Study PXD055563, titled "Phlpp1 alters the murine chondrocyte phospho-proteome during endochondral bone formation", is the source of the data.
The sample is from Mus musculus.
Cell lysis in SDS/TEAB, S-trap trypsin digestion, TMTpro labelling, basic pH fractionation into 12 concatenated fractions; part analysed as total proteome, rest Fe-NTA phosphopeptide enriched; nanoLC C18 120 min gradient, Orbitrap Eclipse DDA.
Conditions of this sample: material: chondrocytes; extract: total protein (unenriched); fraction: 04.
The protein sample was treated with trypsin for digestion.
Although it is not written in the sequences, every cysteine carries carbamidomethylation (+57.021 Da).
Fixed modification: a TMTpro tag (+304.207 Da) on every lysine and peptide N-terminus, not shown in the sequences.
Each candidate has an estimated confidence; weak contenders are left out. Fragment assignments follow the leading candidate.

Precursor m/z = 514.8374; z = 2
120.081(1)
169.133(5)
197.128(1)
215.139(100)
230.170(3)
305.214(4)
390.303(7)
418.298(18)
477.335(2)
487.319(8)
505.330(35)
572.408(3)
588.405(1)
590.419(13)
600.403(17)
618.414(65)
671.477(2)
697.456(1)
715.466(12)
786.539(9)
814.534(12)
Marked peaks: 215.139 = y2, 618.414 = b3, 505.330 = b2, 418.298 = b1, 600.403 = b3-H2O, 590.419 = a3, 814.534 = b5, 715.466 = b4, 786.539 = a5, 487.319 = b2-H2O, 390.303 = a1, 305.214 = cleaved tag, 477.335 = a2, 697.456 = b4-H2O, 197.128 = y2-H2O
Peptide call: LSLPVPV, probability 50%; alternatively ISLPVPV, probability 50%
These differ only by I and L, which have the same mass.
Observed mass: 1027.660 Da